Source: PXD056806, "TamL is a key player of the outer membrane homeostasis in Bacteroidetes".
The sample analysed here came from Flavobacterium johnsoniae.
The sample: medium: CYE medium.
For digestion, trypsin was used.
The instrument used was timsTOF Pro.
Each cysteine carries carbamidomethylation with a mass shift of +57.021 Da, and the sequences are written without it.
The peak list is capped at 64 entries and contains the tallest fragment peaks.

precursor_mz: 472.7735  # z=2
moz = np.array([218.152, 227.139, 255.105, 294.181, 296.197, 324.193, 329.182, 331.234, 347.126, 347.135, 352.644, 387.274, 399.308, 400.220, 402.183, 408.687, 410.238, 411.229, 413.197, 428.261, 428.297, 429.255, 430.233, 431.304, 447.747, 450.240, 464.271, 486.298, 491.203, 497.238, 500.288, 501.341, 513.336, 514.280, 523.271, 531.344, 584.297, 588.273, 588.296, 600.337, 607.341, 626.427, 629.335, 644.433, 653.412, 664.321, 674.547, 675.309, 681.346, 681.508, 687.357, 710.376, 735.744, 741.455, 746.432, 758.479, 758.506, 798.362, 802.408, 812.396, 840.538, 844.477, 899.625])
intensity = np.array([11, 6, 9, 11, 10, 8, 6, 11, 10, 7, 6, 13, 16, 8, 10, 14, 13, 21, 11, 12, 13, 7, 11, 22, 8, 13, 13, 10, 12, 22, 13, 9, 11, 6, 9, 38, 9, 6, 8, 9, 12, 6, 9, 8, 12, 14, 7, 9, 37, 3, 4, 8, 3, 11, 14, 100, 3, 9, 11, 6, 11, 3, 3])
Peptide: GENLTVIAK (secure)
Modifications: none | Molecular formula: C41H73N11O14 | Calculated monoisotopic mass: 943.5338 Da | Precursor mass error: -1.5 ppm | Backbone bonds with an ion: 5 of 8 | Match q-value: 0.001 | Protein match: Cell wall-associated hydrolase, NlpC family (SAMN05444388_11332, A0A1M5U7H4) | Position in protein: 30-38 | Protein's organism: Flavobacterium johnsoniae | Observed mass: 943.532 Da
Labelled peaks:
| m/z | ion |
|---|---|
| 218.152 | y2 |
| 331.234 | y3 |
| 531.344 | y5 |
| 644.433 | y6 |
| 758.479 | y7 |
| 513.336 | y5-H2O |
| 626.427 | y6-H2O |
| 741.455 | y7-NH3 |
| 497.238 | b5-H2O |
| 710.376 | b7-NH3 |
| 329.182 | internal-NLT |